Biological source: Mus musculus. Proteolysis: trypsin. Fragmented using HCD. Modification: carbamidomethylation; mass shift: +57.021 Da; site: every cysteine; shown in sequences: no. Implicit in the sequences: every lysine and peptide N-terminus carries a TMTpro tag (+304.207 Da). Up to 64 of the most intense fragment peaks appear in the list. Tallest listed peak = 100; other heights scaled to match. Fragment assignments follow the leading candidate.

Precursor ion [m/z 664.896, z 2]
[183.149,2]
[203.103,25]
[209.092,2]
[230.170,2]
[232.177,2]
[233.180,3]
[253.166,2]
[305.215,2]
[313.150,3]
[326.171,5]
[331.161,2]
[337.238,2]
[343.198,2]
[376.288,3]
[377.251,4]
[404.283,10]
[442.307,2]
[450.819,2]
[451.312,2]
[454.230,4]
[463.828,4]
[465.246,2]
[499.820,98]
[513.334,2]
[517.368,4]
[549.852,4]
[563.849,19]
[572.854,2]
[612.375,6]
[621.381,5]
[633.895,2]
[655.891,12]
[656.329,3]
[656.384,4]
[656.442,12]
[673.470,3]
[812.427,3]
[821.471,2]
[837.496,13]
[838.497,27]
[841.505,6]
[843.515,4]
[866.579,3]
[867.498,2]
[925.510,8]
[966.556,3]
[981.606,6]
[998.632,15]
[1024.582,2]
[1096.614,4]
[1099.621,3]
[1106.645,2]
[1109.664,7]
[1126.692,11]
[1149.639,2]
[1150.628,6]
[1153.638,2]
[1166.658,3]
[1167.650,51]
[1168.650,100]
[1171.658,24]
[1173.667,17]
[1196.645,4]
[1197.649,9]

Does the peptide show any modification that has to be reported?
The answer is no.

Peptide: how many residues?
It contains 9 residues.

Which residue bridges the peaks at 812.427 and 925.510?
Taking the difference yields 113.083, in agreement with leucine or isoleucine (L/I), residue mass 113.084.

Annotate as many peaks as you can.
203.103: y2 +PS, 331.161: y3 +Q, 656.329: y6 +PLD, 812.427: y7 +R, 925.510: y8 +I, 404.283: b1 +V, 517.368: b2 +I, 673.470: b3 +R, 442.307: b5²⁺ +PL, 998.632: b6 +D, 499.820: b6²⁺, 1126.692: b7 +Q, 563.849: b7²⁺, 612.375: b8²⁺ +P, 313.150: y3-H2O, 656.442: b3-NH3, 377.251: b4-NH3²⁺, 866.579: b5-NH3, 981.606: b6-NH3, 1109.664: b7-NH3, 376.288: a1, 655.891: precursor-H2O²⁺, 656.384: precursor-NH3²⁺, 326.171: internal PLD, 454.230: internal PLDQ, 305.215: intact tag

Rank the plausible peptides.
1. VIRPLDQPS (prob. 99%)

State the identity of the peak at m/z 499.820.
m/z 499.820 is due to b6²⁺, that is, the first 6 residues (VIRPLD), charge 2+.

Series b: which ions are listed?
b1, b2, b3, b5, b6, b7 and b8.

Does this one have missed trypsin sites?
Zero.